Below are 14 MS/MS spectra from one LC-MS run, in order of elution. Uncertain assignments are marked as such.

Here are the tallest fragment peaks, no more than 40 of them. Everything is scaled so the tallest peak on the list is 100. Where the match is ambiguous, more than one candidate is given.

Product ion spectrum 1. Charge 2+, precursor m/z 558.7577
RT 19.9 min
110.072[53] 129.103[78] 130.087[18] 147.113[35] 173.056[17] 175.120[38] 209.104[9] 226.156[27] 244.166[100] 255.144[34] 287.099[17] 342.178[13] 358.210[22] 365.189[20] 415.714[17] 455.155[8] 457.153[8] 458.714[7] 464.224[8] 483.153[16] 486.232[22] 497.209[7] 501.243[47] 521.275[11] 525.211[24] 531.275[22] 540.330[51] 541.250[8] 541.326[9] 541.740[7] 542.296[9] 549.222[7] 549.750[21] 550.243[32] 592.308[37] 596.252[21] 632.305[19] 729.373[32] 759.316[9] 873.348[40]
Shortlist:
1. DGNTHAYNPK: 0.99
Mods: none | Formula: C47H69N15O17 | Calculated monoisotopic mass: 1115.4996 Da | Error: +1.1 ppm | Observed mass: 1115.501 Da
Assigned peaks: {"Imm-H": 110.07, "y_1-H2O": 129.10, "y_1-NH3": 130.09, "y_1": 147.11, "b_2": 173.06, "internal HA": 209.10, "y_2-H2O": 226.16, "y_2": 244.17, "b_3": 287.10, "y_3": 358.21, "y_6²⁺": 365.19, "y_7²⁺": 415.71, "y_8-NH3²⁺": 464.22, "a_5": 497.21, "y_9²⁺": 501.24, "y_4": 521.28, "b_5": 525.21, "p-H2O²⁺": 549.75, "p-NH3²⁺": 550.24, "y_5": 592.31, "b_6": 596.25, "y_6": 729.37, "b_7": 759.32, "b_8": 873.35}

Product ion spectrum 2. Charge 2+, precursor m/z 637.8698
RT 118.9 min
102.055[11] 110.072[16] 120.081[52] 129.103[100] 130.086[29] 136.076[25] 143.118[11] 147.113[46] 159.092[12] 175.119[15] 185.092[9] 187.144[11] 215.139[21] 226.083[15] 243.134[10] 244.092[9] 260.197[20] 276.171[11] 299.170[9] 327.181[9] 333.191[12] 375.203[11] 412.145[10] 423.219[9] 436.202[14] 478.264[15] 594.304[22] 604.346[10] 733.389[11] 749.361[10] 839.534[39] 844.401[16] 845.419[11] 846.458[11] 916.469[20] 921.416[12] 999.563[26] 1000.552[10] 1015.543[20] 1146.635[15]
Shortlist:
1. KFC[+57.0215]PLAQAVIK: 0.99
Mods: carbamidomethylation on C3 | Formula: C59H99N15O14S | Calculated monoisotopic mass: 1273.7217 Da | Error: +2.7 ppm | Observed mass: 1273.725 Da
Assigned peaks: {"Imm-F": 120.08, "y_1-H2O": 129.10, "y_1-NH3": 130.09, "y_1": 147.11, "y_2": 260.20, "b_2": 276.17, "internal QAV": 299.17, "b_7²⁺": 423.22, "b_3": 436.20, "y_8": 839.53, "b_8": 916.47, "y_9": 999.56, "b_9": 1015.54, "y_10": 1146.64}

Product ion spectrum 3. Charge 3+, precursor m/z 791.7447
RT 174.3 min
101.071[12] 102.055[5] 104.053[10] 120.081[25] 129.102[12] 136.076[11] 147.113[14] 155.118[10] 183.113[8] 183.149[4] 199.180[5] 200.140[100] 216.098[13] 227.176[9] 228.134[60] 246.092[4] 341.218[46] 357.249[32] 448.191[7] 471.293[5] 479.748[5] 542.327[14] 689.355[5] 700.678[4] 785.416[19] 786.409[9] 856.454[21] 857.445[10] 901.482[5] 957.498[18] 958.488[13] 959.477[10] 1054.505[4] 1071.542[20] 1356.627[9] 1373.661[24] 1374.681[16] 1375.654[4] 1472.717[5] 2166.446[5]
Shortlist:
1. NILITTNMVSSQNTANEANPLK: 0.99
Mods: none | Formula: C99H169N29O36S | Calculated monoisotopic mass: 2372.2006 Da | Error: +4.9 ppm | Observed mass: 2372.212 Da
Assigned peaks: {"Imm-Q": 101.07, "Imm-E": 102.06, "Imm-M": 104.05, "y_1-H2O": 129.10, "y_1": 147.11, "internal IL-CO": 199.18, "a_2": 200.14, "internal TN": 216.10, "internal IL": 227.18, "b_2": 228.13, "internal NM": 246.09, "b_3": 341.22, "y_3": 357.25, "y_4": 471.29, "y_5": 542.33, "y_7": 785.42, "y_8": 856.45, "b_8": 901.48, "y_9": 957.50, "y_10-NH3": 1054.51, "y_10": 1071.54, "y_13-NH3": 1356.63, "y_13": 1373.66, "y_14": 1472.72}

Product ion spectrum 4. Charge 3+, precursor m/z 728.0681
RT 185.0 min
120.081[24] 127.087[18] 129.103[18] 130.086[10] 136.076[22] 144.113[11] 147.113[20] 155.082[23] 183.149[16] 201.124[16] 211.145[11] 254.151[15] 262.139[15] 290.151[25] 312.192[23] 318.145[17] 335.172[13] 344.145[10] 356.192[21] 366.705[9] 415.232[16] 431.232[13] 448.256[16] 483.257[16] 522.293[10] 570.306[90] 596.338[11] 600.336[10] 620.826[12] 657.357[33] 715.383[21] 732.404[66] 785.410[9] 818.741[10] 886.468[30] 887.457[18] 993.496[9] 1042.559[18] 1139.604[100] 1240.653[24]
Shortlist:
1. [+43.0058]-KYILGNPLTPGVTQGPQIDK: 0.99
Mods: carbamylation on the N-terminus | Formula: C98H160N26O30 | Calculated monoisotopic mass: 2181.1794 Da | Error: +1.4 ppm | Observed mass: 2181.182 Da
Assigned peaks: {"internal PG-CO": 127.09, "y_1-H2O": 129.10, "y_1-NH3": 130.09, "Imm-Y": 136.08, "a_1": 144.11, "y_1": 147.11, "internal PG": 155.08, "internal PL-CO": 183.15, "internal VT": 201.12, "internal PL": 211.15, "internal PGV": 254.15, "y_2": 262.14, "internal PLT": 312.19, "b_2-NH3": 318.15, "b_2": 335.17, "b_6²⁺": 366.71, "b_7²⁺": 415.23, "b_3-NH3": 431.23, "b_3": 448.26, "internal PGVTQ": 483.26, "b_9²⁺": 522.29, "y_11²⁺": 570.31, "y_5": 600.34, "y_12²⁺": 620.83, "y_6": 657.36, "b_6-NH3": 715.38, "b_6": 732.40, "y_7": 785.41, "y_8": 886.47, "y_10": 1042.56, "y_11": 1139.60, "y_12": 1240.65}

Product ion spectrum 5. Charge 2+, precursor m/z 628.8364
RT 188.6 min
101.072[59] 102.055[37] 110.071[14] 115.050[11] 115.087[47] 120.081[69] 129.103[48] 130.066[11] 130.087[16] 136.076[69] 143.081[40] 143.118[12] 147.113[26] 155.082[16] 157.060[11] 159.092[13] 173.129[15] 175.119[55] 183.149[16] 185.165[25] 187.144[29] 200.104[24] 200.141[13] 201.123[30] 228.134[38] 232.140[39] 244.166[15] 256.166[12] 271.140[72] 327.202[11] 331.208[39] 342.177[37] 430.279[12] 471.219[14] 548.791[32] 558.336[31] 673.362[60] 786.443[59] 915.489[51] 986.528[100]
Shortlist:
1. [+43.0058]-VQAELDQVVGR: 0.99
Mods: carbamylation on the N-terminus | Formula: C52H89N17O19 | Calculated monoisotopic mass: 1255.6521 Da | Error: +4.9 ppm | Observed mass: 1255.658 Da
Assigned peaks: {"Imm-Q": 101.07, "Imm-E": 102.06, "a_1": 115.09, "b_1": 143.08, "y_1": 175.12, "internal QA": 200.10, "internal QV-CO": 200.14, "internal QV": 228.13, "y_2": 232.14, "internal VVG": 256.17, "b_2": 271.14, "internal QVV": 327.20, "y_3": 331.21, "b_3": 342.18, "y_4": 430.28, "b_4": 471.22, "y_10-H2O²⁺": 548.79, "y_5": 558.34, "y_6": 673.36, "y_7": 786.44, "y_8": 915.49, "y_9": 986.53}

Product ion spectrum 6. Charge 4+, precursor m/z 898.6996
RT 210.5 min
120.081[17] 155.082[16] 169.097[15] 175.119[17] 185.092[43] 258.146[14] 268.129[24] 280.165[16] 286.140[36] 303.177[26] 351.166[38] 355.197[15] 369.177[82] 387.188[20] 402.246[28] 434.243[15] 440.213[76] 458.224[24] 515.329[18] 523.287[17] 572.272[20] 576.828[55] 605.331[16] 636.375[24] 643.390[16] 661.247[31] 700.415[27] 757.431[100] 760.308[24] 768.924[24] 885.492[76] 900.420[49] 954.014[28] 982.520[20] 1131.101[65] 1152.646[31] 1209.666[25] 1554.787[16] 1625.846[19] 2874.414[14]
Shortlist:
1. [+42.0106]-AATTANPEMTSDVPSLGPAIASGNSGPGIQGGGAIVQR: 0.99
Mods: acetylation on the N-terminus | Formula: C150H247N45O55S | Calculated monoisotopic mass: 3590.7635 Da | Error: +1.6 ppm | Observed mass: 3590.769 Da
Assigned peaks: {"internal GP": 155.08, "internal PA": 169.10, "y_1": 175.12, "b_2": 185.09, "a_3": 258.15, "b_3-H2O": 268.13, "b_3": 286.14, "y_2": 303.18, "internal PSLG": 355.20, "b_4-H2O": 369.18, "b_4": 387.19, "y_3": 402.25, "b_5-H2O": 440.21, "b_5": 458.22, "y_4": 515.33, "internal PSLGPA": 523.29, "b_6": 572.27, "y_12²⁺": 576.83, "y_13²⁺": 605.33, "y_6": 643.39, "internal PEMTSD": 661.25, "y_7": 700.42, "y_8": 757.43, "y_9": 885.49, "y_21²⁺": 954.01, "y_22²⁺": 982.52, "y_25²⁺": 1131.10, "y_12": 1152.65, "y_13": 1209.67, "y_17": 1554.79, "y_18": 1625.85}

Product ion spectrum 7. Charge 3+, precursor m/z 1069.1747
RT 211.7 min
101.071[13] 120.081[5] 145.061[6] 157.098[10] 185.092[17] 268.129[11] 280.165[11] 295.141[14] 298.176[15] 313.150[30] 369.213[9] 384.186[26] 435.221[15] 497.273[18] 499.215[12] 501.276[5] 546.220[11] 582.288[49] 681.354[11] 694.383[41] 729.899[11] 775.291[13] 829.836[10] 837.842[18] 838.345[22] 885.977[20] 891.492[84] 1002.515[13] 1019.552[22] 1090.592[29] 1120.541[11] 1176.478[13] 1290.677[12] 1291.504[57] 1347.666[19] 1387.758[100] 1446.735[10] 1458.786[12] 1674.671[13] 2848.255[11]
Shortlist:
1. [+43.0058]-TPSTMENDSSNLDPSQAPSLAQPLVFSNSK: 0.90
Mods: carbamylation on the N-terminus | Formula: C134H213N37O52S | Calculated monoisotopic mass: 3204.4881 Da | Error: +4.4 ppm | Observed mass: 3204.502 Da
Assigned peaks: {"Imm-Q": 101.07, "Imm-F": 120.08, "b_1": 145.06, "internal PS-CO": 157.10, "internal PS": 185.09, "internal PSL-H2O": 280.17, "internal PSQ-H2O": 295.14, "internal PSL": 298.18, "internal PSQ": 313.15, "internal APSL": 369.21, "internal PSQA": 384.19, "y_4": 435.22, "internal PSLAQ": 497.27, "y_9-H2O²⁺": 501.28, "internal PSTME": 546.22, "y_5": 582.29, "y_6": 681.35, "y_13²⁺": 694.38, "y_14²⁺": 729.90, "y_17²⁺": 885.98, "y_8": 891.49, "y_9-NH3": 1002.52, "y_9": 1019.55, "y_10": 1090.59, "y_13": 1387.76, "y_14": 1458.79}

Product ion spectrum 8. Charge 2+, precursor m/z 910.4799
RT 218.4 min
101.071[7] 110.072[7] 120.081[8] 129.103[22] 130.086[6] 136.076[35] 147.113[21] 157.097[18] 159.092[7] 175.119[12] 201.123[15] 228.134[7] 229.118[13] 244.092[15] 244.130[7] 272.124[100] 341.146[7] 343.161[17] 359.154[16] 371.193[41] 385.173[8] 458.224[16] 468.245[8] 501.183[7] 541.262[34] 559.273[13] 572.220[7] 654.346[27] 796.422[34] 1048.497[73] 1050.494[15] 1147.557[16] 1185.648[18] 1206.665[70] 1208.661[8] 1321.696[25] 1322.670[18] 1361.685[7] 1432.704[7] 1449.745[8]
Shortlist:
1. [+43.0058]-DLVQDPSLLGGTISAYK: 0.90
Mods: carbamylation on the N-terminus | Formula: C80H130N20O28 | Calculated monoisotopic mass: 1818.9363 Da | Error: +4.9 ppm | Observed mass: 1818.945 Da
Assigned peaks: {"Imm-Q": 101.07, "y_1-H2O": 129.10, "y_1-NH3": 130.09, "Imm-Y": 136.08, "y_1": 147.11, "internal SL": 201.12, "internal VQ": 228.13, "internal QD": 244.09, "a_2": 244.13, "b_2": 272.12, "internal QDP": 341.15, "internal VQD": 343.16, "b_3": 371.19, "y_4": 468.25, "y_8": 796.42, "y_12": 1206.67, "y_13": 1321.70, "y_14": 1449.75}

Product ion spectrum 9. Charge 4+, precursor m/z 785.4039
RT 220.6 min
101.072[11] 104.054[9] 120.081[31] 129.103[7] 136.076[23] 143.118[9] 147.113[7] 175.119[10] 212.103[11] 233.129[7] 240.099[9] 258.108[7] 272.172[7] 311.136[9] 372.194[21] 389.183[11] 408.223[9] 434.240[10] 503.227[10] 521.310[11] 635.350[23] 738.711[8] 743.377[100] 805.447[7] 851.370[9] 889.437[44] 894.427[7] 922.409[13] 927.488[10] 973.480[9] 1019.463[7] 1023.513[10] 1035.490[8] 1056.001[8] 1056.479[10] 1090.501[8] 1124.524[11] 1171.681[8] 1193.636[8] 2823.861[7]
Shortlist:
1. AVPNPVINPYQPAPPSGYFMAAIPQTQNR: 0.60
Observed mass: 3137.586 Da
Assigned peaks: {"Imm-Q": 101.07, "Imm-M": 104.05, "Imm-F": 120.08, "Imm-Y": 136.08, "a_2": 143.12, "y_1": 175.12, "internal PN": 212.10, "internal YF": 311.14, "y_6²⁺": 372.19, "internal PYQ": 389.18, "internal VPNP": 408.22, "internal NPYQ": 503.23, "internal PNPVI": 521.31, "internal PNPVIN": 635.35, "y_6": 743.38, "b_8": 805.45, "y_16²⁺": 889.44, "y_8": 927.49, "y_18²⁺": 973.48, "b_11": 1193.64}

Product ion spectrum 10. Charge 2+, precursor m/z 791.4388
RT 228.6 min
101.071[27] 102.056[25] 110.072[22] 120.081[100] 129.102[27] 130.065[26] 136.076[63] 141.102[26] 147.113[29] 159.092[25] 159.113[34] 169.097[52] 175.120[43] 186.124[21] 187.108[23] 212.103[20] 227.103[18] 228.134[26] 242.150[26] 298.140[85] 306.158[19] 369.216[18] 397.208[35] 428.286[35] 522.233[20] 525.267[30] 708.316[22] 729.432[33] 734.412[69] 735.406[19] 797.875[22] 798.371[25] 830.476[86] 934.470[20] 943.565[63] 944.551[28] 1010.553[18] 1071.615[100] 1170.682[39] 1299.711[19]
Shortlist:
1. [+43.0058]-APAEVQITAEQLLR: 0.99
Mods: carbamylation on the N-terminus | Formula: C68H116N20O23 | Calculated monoisotopic mass: 1580.8522 Da | Error: +6.8 ppm | Observed mass: 1580.863 Da
Assigned peaks: {"Imm-Q": 101.07, "Imm-E": 102.06, "y_1": 175.12, "b_2": 212.10, "internal PAE": 298.14, "internal PAEV": 397.21, "internal PAEVQ": 525.27, "y_6": 729.43, "y_13²⁺": 734.41, "y_7": 830.48, "y_8": 943.57, "y_9": 1071.62, "y_10": 1170.68, "y_11": 1299.71}

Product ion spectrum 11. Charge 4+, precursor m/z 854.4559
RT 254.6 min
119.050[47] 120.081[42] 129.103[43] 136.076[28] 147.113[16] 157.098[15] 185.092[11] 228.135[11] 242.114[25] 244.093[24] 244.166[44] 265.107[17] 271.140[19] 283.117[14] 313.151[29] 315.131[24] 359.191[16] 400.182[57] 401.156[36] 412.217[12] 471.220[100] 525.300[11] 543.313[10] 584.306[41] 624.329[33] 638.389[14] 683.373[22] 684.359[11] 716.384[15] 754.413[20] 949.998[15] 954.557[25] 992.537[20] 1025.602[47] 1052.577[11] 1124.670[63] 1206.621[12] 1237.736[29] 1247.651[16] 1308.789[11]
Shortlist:
1. GVPGSAVLLFEVELVSREDGLPTGYLFVWHK: 0.60
Observed mass: 3413.794 Da
Assigned peaks: {"Imm-F": 120.08, "a_2": 129.10, "Imm-Y": 136.08, "y_1": 147.11, "b_2": 157.10, "internal PGS": 242.11, "internal PGSA": 313.15, "internal PGSAV": 412.22, "internal PGSAVL": 525.30, "y_10²⁺": 624.33, "y_5": 716.38, "y_7": 992.54, "b_11-H2O": 1052.58, "y_10": 1247.65}

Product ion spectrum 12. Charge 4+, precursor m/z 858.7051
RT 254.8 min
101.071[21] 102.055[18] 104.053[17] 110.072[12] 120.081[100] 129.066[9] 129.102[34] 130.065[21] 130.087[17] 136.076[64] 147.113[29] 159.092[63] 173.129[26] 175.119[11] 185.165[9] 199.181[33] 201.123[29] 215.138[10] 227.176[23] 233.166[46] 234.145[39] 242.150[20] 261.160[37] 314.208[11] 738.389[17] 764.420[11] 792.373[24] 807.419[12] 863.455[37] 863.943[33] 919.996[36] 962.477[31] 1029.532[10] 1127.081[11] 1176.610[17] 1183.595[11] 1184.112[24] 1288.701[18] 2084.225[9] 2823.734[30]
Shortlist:
1. LFYSNIQTVINNWLLIEGHTIGIGDSIADSK: 0.90
Mods: none | Formula: C156H243N39O48 | Calculated monoisotopic mass: 3430.7773 Da | Error: +4.1 ppm | Observed mass: 3430.791 Da
Assigned peaks: {"Imm-Q": 101.07, "Imm-E": 102.06, "Imm-H": 110.07, "Imm-F": 120.08, "y_1-H2O": 129.10, "y_1-NH3": 130.09, "Imm-Y": 136.08, "y_1": 147.11, "Imm-W": 159.09, "internal TV-CO": 173.13, "internal LL-CO": 199.18, "internal TV": 201.12, "internal TI": 215.14, "internal LL": 227.18, "a_2": 233.17, "y_2": 234.15, "internal IQ": 242.15, "b_2": 261.16, "internal TVI": 314.21, "y_8": 792.37, "y_17²⁺": 863.46, "y_18²⁺": 920.00, "y_10": 962.48, "y_21²⁺": 1127.08, "y_12": 1176.61}

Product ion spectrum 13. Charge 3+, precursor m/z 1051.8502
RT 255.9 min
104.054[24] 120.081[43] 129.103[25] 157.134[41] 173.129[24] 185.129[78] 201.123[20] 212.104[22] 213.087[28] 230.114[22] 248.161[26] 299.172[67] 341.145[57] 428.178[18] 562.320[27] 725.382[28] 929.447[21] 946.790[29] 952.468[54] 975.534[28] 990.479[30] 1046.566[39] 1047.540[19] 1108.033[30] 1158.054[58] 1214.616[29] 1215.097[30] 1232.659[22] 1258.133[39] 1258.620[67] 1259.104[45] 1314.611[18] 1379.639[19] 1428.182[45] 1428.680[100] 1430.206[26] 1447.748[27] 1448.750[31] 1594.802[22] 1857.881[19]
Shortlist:
1. LANPDQSLTEDIMMFSQSVAHLYSNLTK: 0.99
Mods: none | Formula: C137H217N35O46S2 | Calculated monoisotopic mass: 3152.5158 Da | Error: +4.1 ppm | Observed mass: 3152.529 Da
Assigned peaks: {"Imm-M": 104.05, "Imm-F": 120.08, "y_1-H2O": 129.10, "a_2": 157.13, "internal SL-CO": 173.13, "b_2": 185.13, "internal SL": 201.12, "internal NP": 212.10, "internal PD": 213.09, "y_2": 248.16, "b_3": 299.17, "internal PDQ": 341.15, "internal PDQS": 428.18, "y_5": 562.32, "y_6": 725.38, "y_8": 975.53, "y_26³⁺": 990.48, "y_9": 1046.57, "y_20²⁺": 1158.05, "y_21²⁺": 1214.62, "b_22²⁺": 1215.10, "y_11": 1232.66, "y_22²⁺": 1258.13, "y_24²⁺": 1379.64, "y_25²⁺": 1428.18, "b_13": 1428.68, "y_13": 1447.75, "y_13 isotope": 1448.75, "y_14": 1594.80}

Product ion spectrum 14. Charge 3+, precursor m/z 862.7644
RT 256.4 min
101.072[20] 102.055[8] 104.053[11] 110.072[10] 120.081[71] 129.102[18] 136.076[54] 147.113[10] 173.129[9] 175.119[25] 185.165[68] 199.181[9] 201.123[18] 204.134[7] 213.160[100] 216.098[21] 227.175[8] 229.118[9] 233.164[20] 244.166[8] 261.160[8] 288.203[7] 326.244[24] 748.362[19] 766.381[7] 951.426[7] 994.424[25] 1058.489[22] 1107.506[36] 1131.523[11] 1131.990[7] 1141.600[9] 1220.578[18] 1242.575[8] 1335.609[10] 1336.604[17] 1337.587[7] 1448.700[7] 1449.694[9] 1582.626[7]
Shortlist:
1. VLLFSQMTSMLDILMDYC[+57.0215]HLR: 0.99
Mods: carbamidomethylation on C18 | Formula: C114H184N28O32S4 | Calculated monoisotopic mass: 2585.2514 Da | Error: +7.7 ppm | Observed mass: 2585.271 Da
Assigned peaks: {"Imm-Q": 101.07, "Imm-M": 104.05, "Imm-H": 110.07, "Imm-F": 120.08, "Imm-Y": 136.08, "y_1": 175.12, "a_2": 185.17, "internal LL-CO": 199.18, "internal LD-CO": 201.12, "b_2": 213.16, "internal SQ": 216.10, "internal LL": 227.18, "internal LD": 229.12, "internal LF-CO": 233.16, "internal LF": 261.16, "y_2": 288.20, "b_3": 326.24, "y_5": 748.36, "y_7": 994.42, "y_8": 1107.51, "y_9": 1220.58, "y_10": 1335.61, "y_11": 1448.70, "y_11 isotope": 1449.69}

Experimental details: The sample derives from Homo sapiens. Sample conditions: material: cell line; strain: TOV112DR. The peptides result from digestion with trypsin. Which fragmentation method? HCD.